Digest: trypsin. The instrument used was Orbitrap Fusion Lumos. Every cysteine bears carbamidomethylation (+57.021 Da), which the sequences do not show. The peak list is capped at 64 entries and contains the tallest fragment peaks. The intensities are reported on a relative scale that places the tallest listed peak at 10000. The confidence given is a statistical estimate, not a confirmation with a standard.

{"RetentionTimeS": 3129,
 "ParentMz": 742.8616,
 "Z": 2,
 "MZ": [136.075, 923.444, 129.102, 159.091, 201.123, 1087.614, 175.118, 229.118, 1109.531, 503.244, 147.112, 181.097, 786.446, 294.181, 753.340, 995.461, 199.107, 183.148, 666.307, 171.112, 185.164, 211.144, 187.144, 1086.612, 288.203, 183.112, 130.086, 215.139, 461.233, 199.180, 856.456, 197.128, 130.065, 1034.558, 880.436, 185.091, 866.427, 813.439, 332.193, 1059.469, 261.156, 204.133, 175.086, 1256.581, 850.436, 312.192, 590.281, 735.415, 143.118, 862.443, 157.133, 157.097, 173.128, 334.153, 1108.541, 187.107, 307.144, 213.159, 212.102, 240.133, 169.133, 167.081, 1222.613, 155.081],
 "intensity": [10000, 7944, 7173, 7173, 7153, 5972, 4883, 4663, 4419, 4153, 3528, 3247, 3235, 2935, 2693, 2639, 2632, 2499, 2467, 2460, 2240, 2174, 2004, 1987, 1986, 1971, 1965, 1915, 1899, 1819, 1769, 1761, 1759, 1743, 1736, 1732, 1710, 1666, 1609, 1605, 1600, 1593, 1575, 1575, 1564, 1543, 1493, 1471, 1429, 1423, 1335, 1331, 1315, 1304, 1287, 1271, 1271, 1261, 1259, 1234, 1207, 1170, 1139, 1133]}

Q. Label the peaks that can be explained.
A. 147.112 y1, 332.193 y3, 461.233 y4, 590.281 y5, 753.340 y6, 866.427 y7, 923.444 y8, 1109.531 y9, 1256.581 y10, 229.118 b2, 129.102 y1-H2O, 130.086 y1-NH3, 201.123 a2, 136.075 imm(Y), 159.091 imm(W)

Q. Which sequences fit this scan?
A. EVFWGLYEEGQK
P(correct): 99%

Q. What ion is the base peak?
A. What appears at m/z 136.075 is imm(Y), namely the immonium ion of tyrosine.

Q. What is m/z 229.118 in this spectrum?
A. The peak at m/z 229.118 is assigned to b2, which represents the first 2 residues (EV), charge 1+.

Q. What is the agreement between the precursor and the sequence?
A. m/z calculated: 742.8564. Resulting error: +6.9 ppm.

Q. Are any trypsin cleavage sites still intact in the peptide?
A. No.